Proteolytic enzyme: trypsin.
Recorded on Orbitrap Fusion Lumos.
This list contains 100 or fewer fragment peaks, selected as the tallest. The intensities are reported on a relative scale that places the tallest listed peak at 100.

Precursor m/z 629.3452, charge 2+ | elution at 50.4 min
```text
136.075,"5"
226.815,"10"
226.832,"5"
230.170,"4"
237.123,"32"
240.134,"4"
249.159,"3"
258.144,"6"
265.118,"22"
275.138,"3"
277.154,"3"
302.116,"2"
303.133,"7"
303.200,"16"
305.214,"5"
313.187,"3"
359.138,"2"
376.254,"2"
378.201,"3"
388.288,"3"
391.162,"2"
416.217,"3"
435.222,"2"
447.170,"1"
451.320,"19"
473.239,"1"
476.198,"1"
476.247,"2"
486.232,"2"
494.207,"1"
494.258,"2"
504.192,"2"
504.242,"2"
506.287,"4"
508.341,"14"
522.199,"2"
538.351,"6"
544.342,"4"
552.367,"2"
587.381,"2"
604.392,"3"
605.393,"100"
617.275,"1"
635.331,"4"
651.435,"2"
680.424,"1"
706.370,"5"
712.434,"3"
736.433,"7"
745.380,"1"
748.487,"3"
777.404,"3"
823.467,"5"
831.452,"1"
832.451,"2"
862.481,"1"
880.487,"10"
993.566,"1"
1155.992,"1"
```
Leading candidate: TYIGSMPGK[TMTpro]
Probability correct: 99%
Modified residues: a TMTpro tag on K9
Precursor mass error: -0.1 ppm
Order not shown by the fragments: T1-Y2
What each peak is:
y1+ 451.320
y2+ 508.341
y3+ 605.393
y4+ 736.433
y5+ 823.467
y6+ 880.487
y7+ 993.566
b2+ 265.118
b3+ 378.201
b4+ 435.222
y3-H2O+ 587.381
y6-H2O+ 862.481
b5-H2O+ 504.242
a2+ 237.123
int(IGS-H2O) 240.134
int(YI-CO) 249.159
int(IGS) 258.144
int(YI) 277.154
imm(Y) 136.075
cleaved tag 305.214